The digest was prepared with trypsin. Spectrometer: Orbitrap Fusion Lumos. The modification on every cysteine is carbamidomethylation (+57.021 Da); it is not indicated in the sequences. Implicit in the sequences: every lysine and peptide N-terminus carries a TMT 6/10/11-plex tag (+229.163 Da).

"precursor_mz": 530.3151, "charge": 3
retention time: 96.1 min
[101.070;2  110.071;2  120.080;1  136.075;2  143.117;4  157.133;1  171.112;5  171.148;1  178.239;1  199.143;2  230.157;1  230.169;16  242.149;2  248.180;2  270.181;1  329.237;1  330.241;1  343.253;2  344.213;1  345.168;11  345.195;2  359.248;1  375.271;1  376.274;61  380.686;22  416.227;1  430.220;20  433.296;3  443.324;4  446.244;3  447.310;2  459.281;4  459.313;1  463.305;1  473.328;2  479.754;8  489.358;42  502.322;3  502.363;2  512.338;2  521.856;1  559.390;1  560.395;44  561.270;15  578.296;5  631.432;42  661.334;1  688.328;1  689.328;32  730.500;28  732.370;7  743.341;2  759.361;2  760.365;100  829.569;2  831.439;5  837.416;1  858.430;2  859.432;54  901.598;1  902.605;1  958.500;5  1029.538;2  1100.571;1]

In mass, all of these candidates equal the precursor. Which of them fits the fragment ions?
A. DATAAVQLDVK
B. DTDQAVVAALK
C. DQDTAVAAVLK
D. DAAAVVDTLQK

B
Count the b and y ions that match: 3 for A, 15 for B, 10 for C and 3 for D.

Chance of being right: 99%
What each peak is: 101.070 is immonium Q | 143.117 is int AV-CO | 171.112 is int AV | 171.148 is int VV-CO | 199.143 is int VV | 230.169 is cleaved tag | 242.149 is int VAA | 270.181 is int AVV | 345.195 is b_1 | 359.248 is y_1-NH3 | 376.274 is y_1 | 446.244 is b_2 | 489.358 is y_2 | 560.395 is y_3 | 561.270 is b_3 | 631.432 is y_4 | 661.334 is a_4 | 689.328 is b_4 | 730.500 is y_5 | 732.370 is a_5 | 743.341 is b_5-NH3 | 760.365 is b_5 | 829.569 is y_6 | 831.439 is a_6 | 859.432 is b_6 | 958.500 is b_7 | 1029.538 is b_8 | 1100.571 is b_9